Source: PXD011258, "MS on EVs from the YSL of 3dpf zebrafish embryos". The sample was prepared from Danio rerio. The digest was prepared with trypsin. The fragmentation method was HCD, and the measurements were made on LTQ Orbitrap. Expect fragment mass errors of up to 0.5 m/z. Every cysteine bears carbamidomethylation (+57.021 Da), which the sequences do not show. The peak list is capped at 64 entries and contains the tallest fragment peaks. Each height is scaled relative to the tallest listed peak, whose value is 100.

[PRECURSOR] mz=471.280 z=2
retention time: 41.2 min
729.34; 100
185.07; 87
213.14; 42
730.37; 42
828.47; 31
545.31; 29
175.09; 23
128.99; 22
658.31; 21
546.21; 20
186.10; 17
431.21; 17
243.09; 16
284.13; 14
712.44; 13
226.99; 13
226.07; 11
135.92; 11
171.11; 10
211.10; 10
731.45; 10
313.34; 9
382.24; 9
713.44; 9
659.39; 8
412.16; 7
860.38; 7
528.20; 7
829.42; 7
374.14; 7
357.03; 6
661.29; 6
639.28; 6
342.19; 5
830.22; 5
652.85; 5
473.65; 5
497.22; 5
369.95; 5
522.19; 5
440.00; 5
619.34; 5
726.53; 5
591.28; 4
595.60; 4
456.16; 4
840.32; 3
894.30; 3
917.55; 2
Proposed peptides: {"IVALNGAQR": "near certain, 99%"}
Formula: C40H72N14O12
Intensity explained: 63%
Backbone bonds with an ion: 8 of 8
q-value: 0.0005
From protein: Fibronectin (fn1a, B0S602)
Protein positions: 2069-2077
Observed mass: 940.545 Da
Order not fixed by the main ion series: none
Fragment matches: 175.09 is y1 | 185.07 is a2 | 213.14 is b2 | 284.13 is b3 | 374.14 is y3 | 431.21 is y4 | 528.20 is y5-NH3 | 545.31 is y5 | 639.28 is b7 | 658.31 is y6 | 659.39 is y6 isotope | 712.44 is y7-NH3 | 729.34 is y7 | 730.37 is y7 isotope | 828.47 is y8 | 829.42 is y8 isotope